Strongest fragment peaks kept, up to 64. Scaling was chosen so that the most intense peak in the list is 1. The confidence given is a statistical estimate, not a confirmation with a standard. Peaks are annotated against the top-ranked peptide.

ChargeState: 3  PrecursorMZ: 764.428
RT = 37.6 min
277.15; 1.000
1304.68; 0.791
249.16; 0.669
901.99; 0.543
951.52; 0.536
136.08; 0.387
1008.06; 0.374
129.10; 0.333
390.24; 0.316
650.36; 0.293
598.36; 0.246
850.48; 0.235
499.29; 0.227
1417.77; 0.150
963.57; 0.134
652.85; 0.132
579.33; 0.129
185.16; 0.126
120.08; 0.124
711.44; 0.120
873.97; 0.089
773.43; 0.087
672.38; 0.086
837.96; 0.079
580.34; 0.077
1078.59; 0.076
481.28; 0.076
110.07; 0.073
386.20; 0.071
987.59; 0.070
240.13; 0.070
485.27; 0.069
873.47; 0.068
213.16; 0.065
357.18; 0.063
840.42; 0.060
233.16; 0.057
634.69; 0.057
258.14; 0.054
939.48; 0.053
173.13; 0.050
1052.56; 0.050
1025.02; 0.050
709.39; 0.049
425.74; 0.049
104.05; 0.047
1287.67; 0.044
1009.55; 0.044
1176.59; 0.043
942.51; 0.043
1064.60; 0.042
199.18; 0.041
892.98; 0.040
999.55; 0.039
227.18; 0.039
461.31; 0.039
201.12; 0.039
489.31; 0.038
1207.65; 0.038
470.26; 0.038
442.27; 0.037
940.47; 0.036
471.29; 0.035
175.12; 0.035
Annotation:
* 579.33 = y4
* 650.36 = y5
* 850.48 = y7
* 425.74 = y7^2
* 963.57 = y8
* 1078.59 = y9
* 1304.68 = y11
* 652.85 = y11^2
* 1417.77 = y12
* 709.39 = y12^2
* 773.43 = y13^2
* 837.96 = y14^2
* 873.47 = y15^2
* 901.99 = y16^2
* 951.52 = y17^2
* 634.69 = y17^3
* 1008.06 = y18^2
* 672.38 = y18^3
* 1064.60 = y19^2
* 277.15 = b2
* 390.24 = b3
* 489.31 = b4
* 987.59 = b9
* 129.10 = y1-18
* 258.14 = y2-18
* 1287.67 = y11-17
* 892.98 = y16-18^2
* 942.51 = y17-18^2
* 471.29 = b4-18
* 999.55 = b18-18^2
* 249.16 = a2
* 173.13 = internal LS-28
* 185.16 = internal IV-28
* 199.18 = internal LI-28
* 201.12 = internal LS
* 213.16 = internal IV
* 227.18 = internal LI
* 357.18 = internal VGAE
* 386.20 = internal GAEK
* 442.27 = internal AEKL
* 120.08 = Imm-F
* 136.08 = Imm-Y
* 873.97 = y15^2 isotope
Best match: YLIVGAEKLPEDLSIAFREK
Confidence: 99%
Modifications: none
Chemical formula: C106H171N25O31
Calculated monoisotopic mass: 2290.2573 Da
Intensity explained: 83%
Source protein: AMP-dependent synthetase and ligase (Amuc_1720, B2UMI2)
Location: 465-484
Organism: Akkermansia muciniphila
Order taken from the database: P10-E11, S14-I15, F17-K20

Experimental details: Organism(s): Akkermansia muciniphila ATCC BAA-835. Sample conditions: strain: MucT (ATCC BAA-835); material: cells; medium: basal medium; treatment: vehicle control; time: 21 h. The enzyme used for digestion was trypsin. Acquired on Orbitrap Exploris 480 with HCD.